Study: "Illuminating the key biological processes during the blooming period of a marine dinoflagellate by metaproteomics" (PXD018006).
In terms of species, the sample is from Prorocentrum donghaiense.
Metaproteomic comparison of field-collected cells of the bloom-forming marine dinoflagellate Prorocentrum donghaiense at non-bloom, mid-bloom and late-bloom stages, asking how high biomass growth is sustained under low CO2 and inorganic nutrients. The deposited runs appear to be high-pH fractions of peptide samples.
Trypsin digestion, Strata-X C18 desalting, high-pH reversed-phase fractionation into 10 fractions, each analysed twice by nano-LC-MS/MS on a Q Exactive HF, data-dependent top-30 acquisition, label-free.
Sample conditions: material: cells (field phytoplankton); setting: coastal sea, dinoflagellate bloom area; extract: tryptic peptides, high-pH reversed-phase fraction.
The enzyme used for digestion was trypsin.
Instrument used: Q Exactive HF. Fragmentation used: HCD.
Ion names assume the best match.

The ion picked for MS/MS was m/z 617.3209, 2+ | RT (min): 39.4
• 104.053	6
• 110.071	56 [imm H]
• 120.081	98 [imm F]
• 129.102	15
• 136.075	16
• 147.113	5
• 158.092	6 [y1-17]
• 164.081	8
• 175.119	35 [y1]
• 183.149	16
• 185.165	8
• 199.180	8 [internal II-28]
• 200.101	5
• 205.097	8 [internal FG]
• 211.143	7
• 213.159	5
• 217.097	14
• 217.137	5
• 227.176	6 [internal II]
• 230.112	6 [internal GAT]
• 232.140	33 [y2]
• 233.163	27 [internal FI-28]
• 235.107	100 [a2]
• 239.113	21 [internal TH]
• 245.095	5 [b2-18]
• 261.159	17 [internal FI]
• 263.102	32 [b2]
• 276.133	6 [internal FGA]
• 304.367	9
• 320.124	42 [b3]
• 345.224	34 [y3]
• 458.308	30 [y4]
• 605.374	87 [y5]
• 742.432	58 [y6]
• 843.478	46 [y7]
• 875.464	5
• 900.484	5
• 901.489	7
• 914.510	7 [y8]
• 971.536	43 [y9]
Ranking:
1. N(deam)FGATHFIIGR, probability 0.95
Matched intensity: 85%; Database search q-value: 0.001